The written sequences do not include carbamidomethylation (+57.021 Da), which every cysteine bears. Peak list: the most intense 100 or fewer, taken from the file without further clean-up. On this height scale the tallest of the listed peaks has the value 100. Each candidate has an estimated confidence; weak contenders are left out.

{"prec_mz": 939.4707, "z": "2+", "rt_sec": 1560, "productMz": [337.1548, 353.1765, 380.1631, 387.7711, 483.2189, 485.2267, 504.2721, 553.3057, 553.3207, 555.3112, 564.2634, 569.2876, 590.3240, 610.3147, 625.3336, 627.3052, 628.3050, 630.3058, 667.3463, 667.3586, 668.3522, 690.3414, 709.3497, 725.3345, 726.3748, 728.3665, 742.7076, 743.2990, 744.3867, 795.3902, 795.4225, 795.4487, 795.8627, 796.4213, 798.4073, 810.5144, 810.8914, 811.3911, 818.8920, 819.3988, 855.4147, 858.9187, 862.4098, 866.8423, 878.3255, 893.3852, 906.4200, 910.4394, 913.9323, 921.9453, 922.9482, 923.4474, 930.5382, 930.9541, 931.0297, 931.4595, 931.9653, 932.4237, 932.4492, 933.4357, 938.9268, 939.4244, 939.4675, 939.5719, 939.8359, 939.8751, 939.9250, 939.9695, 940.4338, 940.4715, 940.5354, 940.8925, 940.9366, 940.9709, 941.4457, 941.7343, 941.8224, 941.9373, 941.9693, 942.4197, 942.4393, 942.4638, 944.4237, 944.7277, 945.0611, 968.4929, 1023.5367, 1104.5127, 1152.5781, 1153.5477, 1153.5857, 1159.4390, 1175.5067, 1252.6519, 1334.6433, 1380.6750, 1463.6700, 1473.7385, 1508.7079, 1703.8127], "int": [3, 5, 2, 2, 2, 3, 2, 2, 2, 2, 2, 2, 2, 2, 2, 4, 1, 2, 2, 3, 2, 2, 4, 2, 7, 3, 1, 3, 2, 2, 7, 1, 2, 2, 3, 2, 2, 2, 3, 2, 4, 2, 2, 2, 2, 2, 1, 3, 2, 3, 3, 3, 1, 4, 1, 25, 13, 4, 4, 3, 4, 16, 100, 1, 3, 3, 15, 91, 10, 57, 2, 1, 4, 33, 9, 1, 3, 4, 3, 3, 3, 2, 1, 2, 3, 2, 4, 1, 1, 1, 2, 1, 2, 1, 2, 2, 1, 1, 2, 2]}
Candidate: QLQEQVELDQNHLQR (99%)
Modifications: none
Calculated mass: 1876.9391 Da
Intensity explained: 28%
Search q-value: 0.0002
Precursor neutral mass: 1876.927 Da
Peptide ends: one end was not made by the enzyme
Order not shown by the fragments: Q1-L2, H12-Q14
What each peak is: 353.1765 = b3-NH3+ | 380.1631 = int QNH | 553.3207 = y4+ | 627.3052 = b5+ | 628.3050 = b5+ iso1 | 667.3586 = y5+ | 690.3414 = y11++ | 709.3497 = b6-NH3+ | 726.3748 = b6+ | 795.4225 = y6+ | 796.4213 = y6+ iso1 | 818.8920 = y13++ | 819.3988 = y13++ iso1 | 855.4147 = b7+ | 910.4394 = y7+ | 930.9541 = parent-NH3++ | 939.4675 = parent++ | 968.4929 = b8+ | 1023.5367 = y8+ | 1152.5781 = y9+ | 1508.7079 = y12+ | 1703.8127 = b14+

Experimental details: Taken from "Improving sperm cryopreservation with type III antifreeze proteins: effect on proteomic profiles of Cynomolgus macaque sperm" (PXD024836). The sample: organism: Macaca fascicularis; material: sperm. enzyme=trypsin. MS used: timsTOF Pro.